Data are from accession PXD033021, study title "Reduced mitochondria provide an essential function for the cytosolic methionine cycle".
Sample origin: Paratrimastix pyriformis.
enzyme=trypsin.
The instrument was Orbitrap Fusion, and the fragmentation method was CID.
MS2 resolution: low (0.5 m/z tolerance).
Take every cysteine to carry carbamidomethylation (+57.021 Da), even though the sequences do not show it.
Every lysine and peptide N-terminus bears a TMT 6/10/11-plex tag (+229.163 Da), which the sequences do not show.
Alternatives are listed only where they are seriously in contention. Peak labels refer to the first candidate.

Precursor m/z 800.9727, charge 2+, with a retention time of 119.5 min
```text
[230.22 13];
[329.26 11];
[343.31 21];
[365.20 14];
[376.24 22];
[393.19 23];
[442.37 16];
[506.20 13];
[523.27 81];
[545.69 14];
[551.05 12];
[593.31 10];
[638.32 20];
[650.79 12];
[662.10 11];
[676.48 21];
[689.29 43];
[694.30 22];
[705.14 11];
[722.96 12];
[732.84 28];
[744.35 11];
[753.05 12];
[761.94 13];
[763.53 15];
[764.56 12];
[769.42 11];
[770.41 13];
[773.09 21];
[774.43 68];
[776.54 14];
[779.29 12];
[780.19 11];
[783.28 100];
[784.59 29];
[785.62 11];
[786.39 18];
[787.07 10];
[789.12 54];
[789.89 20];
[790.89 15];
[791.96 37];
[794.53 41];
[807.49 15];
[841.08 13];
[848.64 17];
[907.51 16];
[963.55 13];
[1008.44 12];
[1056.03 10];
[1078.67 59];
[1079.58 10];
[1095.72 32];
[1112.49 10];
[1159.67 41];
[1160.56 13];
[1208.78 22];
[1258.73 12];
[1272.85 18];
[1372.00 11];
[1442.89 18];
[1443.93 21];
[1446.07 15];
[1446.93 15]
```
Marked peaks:
y_2	523.27
b_8	1078.67
y_5	794.53
parent-H2O^2+	791.96
y_8	1095.72
b_1	393.19
y_1	376.24
b_4	694.30
y_9	1208.78
b_4-H2O	676.48
y_3	638.32
y_6	907.51
b_5	807.49
a_1	365.20
b_7	963.55
b_2	506.20
y_7	1008.44
b_3	593.31
b_8 iso1	1079.58
Plausible peptides:
* YISTIGVDFK (confident)
Mods: only the fixed ones
Error: +1.9 ppm
Intensity explained: 35%
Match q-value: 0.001
Taxon: Paratrimastix pyriformis
Neutral mass: 1599.931 Da